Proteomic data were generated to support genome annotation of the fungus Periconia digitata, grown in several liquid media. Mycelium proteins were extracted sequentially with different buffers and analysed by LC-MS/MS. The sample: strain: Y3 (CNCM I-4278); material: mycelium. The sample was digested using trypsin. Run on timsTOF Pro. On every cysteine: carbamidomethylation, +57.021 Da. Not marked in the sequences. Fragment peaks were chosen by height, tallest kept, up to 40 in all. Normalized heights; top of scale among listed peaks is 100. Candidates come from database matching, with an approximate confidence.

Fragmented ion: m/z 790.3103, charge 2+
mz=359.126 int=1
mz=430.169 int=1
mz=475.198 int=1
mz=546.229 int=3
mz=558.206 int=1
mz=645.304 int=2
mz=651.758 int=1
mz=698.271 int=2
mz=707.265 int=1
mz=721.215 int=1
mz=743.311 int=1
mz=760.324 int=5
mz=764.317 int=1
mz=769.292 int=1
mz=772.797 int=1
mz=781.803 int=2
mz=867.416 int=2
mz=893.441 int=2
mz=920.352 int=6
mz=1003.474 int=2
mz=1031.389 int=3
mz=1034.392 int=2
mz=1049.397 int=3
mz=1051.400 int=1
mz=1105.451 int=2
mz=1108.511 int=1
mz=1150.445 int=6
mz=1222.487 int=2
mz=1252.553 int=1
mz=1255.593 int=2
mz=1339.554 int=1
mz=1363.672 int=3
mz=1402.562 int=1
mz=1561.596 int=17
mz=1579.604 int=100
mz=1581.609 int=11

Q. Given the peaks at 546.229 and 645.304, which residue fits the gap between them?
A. The match is valine (V): gap 99.075, residue mass 99.068.

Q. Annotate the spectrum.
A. 359.126 b3, 430.169 b4, 475.198 y4, 546.229 y5, 645.304 y6, 760.324 y7, 781.803 precursor-NH3++, 920.352 y8, 1031.389 y9-H2O, 1034.392 b9, 1049.397 y9, 1150.445 y10, 1579.604 precursor

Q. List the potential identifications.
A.
1. WGDATECDVASHTM (confidence 0.99)

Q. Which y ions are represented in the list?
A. y4, y5, y6, y7, y8, y9 and y10.

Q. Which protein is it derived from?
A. Pyruvate carboxylase (PDIGIT_LOCUS14674, A0A9W4UVI6), residues 1017 to 1030.

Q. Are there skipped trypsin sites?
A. Zero.